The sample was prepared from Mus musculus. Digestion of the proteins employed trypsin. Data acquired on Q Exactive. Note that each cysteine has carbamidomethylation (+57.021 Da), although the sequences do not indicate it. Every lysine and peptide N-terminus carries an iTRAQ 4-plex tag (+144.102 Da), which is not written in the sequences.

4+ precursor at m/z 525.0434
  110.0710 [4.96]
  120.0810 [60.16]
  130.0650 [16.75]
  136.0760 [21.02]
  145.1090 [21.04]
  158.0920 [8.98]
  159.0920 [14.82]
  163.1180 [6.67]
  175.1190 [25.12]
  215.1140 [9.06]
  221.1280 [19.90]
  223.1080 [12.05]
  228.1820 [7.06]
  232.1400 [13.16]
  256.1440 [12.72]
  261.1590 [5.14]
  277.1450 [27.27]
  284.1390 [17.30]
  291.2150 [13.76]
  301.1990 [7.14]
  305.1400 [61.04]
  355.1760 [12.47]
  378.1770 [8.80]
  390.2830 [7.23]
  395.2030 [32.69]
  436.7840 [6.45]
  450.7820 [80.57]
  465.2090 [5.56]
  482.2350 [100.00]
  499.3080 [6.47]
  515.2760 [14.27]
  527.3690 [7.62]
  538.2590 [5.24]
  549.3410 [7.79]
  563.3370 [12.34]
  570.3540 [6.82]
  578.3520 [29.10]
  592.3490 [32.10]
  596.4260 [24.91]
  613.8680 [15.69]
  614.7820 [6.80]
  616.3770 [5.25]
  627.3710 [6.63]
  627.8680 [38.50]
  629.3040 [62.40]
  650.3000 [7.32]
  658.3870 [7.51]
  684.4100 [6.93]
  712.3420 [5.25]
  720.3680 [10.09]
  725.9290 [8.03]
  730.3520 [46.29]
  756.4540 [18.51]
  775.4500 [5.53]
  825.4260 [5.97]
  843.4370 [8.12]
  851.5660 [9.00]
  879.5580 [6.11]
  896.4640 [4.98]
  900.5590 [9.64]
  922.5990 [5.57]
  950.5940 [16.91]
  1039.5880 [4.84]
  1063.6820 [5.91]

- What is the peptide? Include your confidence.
  CPLLKPWALTFSYGR
Confidence: 0.99
Lower-ranked matches: none close

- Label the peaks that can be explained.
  [(120.0810, "immonium F"), (136.0760, "immonium Y"), (145.1090, "intact tag"), (158.0920, "y1-NH3"), (159.0920, "immonium W"), (175.1190, "y1"), (215.1140, "y2-NH3"), (232.1400, "y2"), (256.1440, "internal PW-CO"), (277.1450, "a1"), (284.1390, "internal PW"), (305.1400, "b1"), (355.1760, "internal PWA"), (378.1770, "y3-NH3"), (395.2030, "y3"), (450.7820, "b5++"), (465.2090, "y4-NH3"), (482.2350, "y4"), (499.3080, "b6++"), (515.2760, "b3"), (592.3490, "b7++"), (596.4260, "internal PLLK"), (627.3710, "internal KPWA"), (627.8680, "b8++"), (629.3040, "y5"), (684.4100, "b9++"), (712.3420, "y6-H2O"), (725.9290, "b10-H2O++"), (730.3520, "y6"), (825.4260, "y7-H2O"), (843.4370, "y7"), (879.5580, "internal PLLKPW"), (896.4640, "y8-H2O"), (900.5590, "b5")]

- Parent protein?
  Fructose-bisphosphate aldolase A (Aldoa, P05064), residues 290 to 304 (shared; other genes: 2).

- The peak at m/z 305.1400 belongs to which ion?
  That's b1 at m/z 305.1400, in other words the first residue (C), charge 1+.

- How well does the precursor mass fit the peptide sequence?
  m/z (calc) = 525.0444; error = -1.9 ppm.